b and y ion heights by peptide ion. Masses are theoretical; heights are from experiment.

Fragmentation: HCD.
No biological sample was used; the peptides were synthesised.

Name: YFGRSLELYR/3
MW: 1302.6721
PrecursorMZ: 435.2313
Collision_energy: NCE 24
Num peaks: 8
175.1190 20 y1+
311.1390 30 b2+
338.1823 30 y2+
451.2664 70 y3+
497.2774 989 y8++
570.8116 999 y9++
580.3090 50 y4+
853.4203 10 b7+

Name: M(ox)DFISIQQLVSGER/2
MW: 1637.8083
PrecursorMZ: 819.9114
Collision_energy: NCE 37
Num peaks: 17
175.1190 190 y1+
263.0696 839 b2+
304.1616 20 y2+
361.1830 90 y3+
410.1380 999 b3+
448.2150 260 y4+
523.2221 40 b4+
547.2834 150 y5+
610.2542 20 b5+
660.3675 130 y6+
788.4261 160 y7+
916.4847 320 y8+
1029.5687 190 y9+
1116.6007 729 y10+
1229.6848 220 y11+
1376.7533 50 y12+
1491.7802 20 y13+

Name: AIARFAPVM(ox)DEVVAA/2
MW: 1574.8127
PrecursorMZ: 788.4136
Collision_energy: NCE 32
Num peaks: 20
161.0921 140 y2+
185.1284 80 b2+
260.1605 40 y3+
364.2161 60 b7++
412.2667 60 b4+
413.7503 40 b8++
487.2680 220 b9++
544.7815 340 b10++
559.3351 90 b5+
609.3028 330 b11++
630.3722 999 b6+
658.8370 60 b12++
727.4250 20 b7+
752.8951 20 y14++
826.4934 400 b8+
973.5288 230 b9+
1088.5558 130 b10+
1217.5983 410 b11+
1316.6667 200 b12+
1415.7351 30 b13+

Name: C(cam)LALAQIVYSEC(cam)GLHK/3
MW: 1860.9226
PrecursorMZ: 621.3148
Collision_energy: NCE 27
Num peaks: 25
147.1128 100 y1+
274.1220 270 b2+
284.1717 90 y2+
345.1591 320 b3+
415.6949 30 y7++
454.2773 20 y4+
458.2432 90 b4+
497.2266 200 y8++
529.2803 100 b5+
546.7607 130 y9++
603.3028 130 y10++
614.3079 120 y5+
657.3389 380 b6+
667.3321 140 y11++
702.8506 430 y12++
743.3505 100 y6+
759.3927 300 y13++
770.4229 320 b7+
794.9113 999 y14++
830.3825 500 y7+
851.4532 110 y15++
869.4913 130 b8+
993.4459 969 y8+
1092.5143 480 y9+
1205.5983 160 y10+

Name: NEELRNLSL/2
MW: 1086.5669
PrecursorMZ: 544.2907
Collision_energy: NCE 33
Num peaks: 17
132.1019 380 y1+
219.1339 519 y2+
244.0928 430 b2+
321.6639 10 b5++
373.1354 200 b3+
378.6854 90 b6++
435.2274 30 b7++
478.7434 20 b8++
486.2195 10 b4+
602.3621 310 y5+
642.3206 120 b5+
715.4461 589 y6+
756.3635 470 b6+
844.4887 999 y7+
869.4476 270 b7+
956.4796 170 b8+
973.5313 100 y8+

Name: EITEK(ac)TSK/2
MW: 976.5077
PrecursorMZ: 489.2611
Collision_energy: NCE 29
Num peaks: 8
147.1128 30 y1+
243.1339 130 b2+
368.1978 320 y6++
424.7398 20 y7++
505.2980 450 y4+
634.3406 360 y5+
735.3883 999 y6+
848.4724 20 y7+